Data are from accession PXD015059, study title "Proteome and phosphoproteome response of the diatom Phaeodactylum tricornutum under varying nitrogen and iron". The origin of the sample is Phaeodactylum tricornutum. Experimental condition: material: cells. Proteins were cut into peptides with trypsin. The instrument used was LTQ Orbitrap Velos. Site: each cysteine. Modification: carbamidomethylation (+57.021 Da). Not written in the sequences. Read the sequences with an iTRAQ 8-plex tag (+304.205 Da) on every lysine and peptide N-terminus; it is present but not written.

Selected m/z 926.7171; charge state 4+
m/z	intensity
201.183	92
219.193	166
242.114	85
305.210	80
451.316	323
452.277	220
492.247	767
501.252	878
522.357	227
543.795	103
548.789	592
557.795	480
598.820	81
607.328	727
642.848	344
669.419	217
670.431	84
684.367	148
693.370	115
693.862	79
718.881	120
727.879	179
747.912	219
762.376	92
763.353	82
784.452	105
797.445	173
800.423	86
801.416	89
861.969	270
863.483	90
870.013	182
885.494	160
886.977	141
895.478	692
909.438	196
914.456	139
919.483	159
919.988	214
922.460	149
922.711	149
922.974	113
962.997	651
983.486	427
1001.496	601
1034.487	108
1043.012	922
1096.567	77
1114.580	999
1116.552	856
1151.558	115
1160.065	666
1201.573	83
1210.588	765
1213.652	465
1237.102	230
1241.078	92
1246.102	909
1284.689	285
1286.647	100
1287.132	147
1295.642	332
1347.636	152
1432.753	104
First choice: FGFGSNSLVATSFCSDEVNRPLETDFAK (near certain)
Modifications: only the fixed ones
Theoretical neutral mass: 3702.8449 Da
Intensity explained: 62%
Protein match: Limiting CO2-inducible protein B/C beta carbonyic anhydrase domain-containing protein (pt43233, A0A173LZ50)
Protein positions: 294-321
Taxon: Phaeodactylum tricornutum
Identified fragments: b8 at 1114.580, y15^2 at 1043.012, y19^2 at 1246.102, y16^2 at 1116.552, y18^2 at 1210.588, y17^2 at 1160.065, y14^2 at 962.997, b7 at 1001.496, b9 at 1213.652, b7-H2O at 983.486, y20^2 at 1295.642, y1 at 451.316, b10 at 1284.689, y12^2 at 861.969, y19-H2O^2 at 1237.102, y2 at 522.357, b1 at 452.277, y10^2 at 747.912, y3 at 669.419, y13^2 iso1 at 919.988, y11^2 at 797.445, y5 at 885.494, y13^2 at 919.483, p-NH3^4 iso1 at 922.711, p-NH3^4 at 922.460, y20-NH3^2 at 1287.132, b6 at 914.456, y17-NH3^2 at 1151.558, y15-NH3^2 at 1034.487, y4 at 784.452, y20-H2O^2 at 1286.647, b5 at 800.423, y18-H2O^2 at 1201.573, cleaved tag at 305.210, b8-H2O at 1096.567